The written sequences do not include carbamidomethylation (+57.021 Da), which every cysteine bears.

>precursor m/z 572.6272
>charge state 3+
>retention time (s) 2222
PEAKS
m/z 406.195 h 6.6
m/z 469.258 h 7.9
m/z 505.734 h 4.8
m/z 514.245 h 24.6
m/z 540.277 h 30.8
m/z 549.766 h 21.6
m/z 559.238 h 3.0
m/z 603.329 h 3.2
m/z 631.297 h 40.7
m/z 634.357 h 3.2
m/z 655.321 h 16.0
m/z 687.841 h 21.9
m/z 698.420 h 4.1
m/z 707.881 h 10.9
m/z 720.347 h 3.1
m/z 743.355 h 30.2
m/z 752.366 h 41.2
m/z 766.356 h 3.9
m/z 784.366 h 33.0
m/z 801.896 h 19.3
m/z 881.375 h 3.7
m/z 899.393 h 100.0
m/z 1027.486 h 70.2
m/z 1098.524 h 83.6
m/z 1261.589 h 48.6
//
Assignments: 469.258 y3 +FFR; 655.321 y5 +DA; 784.366 y6 +E; 899.393 y7 +D; 1027.486 y8 +K; 514.245 y8++; 1098.524 y9 +A; 549.766 y9++; 1261.589 y10 +Y; 631.297 y10++; 687.841 y11++ +L; 752.366 y12++ +E; 801.896 y13++ +V; 766.356 y6-H2O; 881.375 y7-H2O; 505.734 y8-NH3++; 743.355 y12-H2O++; 406.195 ELY internal
Possible sequences: {"LVELYAKDEDAFFR": "firm"}
Modifications: none
Chemical formula: C80H118N18O24
Explained intensity: 91%

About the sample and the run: Species sampled: Arabidopsis thaliana. Conditions of this sample: strain: Col-0; time: 2.5 weeks growth; medium: soil, 16 hour photoperiod. Proteins were digested with trypsin. The instrument was Q Exactive.